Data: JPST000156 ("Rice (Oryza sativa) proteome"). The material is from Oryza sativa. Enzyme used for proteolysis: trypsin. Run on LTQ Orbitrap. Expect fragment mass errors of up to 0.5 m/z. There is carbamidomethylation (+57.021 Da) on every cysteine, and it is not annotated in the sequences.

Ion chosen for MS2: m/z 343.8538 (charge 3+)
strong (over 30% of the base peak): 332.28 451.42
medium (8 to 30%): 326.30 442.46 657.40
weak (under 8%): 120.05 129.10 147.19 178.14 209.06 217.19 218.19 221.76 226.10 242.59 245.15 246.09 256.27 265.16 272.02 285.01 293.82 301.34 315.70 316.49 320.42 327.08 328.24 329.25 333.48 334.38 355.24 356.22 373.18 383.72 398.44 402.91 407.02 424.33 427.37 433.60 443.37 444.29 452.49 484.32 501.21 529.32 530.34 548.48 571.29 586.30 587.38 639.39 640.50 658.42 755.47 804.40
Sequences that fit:
1. KPFAGSSHAK | 99%
Modifications: none; Formula: C46H72N14O13; Theoretical neutral mass: 1028.5403 Da; Precursor neutral mass: 1028.540 Da
Ions assigned:
451.42,y9++
442.46,b9++ or y9-H2O++
657.40,y7+
586.30,y6+
129.10,y1-H2O+
402.91,y8++
293.82,y6++
209.06,b2-NH3+
265.16,y5++
221.76,y4++
658.42,y7+ isotope
529.32,y5+
804.40,y8+
639.39,y7-H2O+
501.21,b5+
226.10,b2+
587.38,y6+ isotope
530.34,y5+ isotope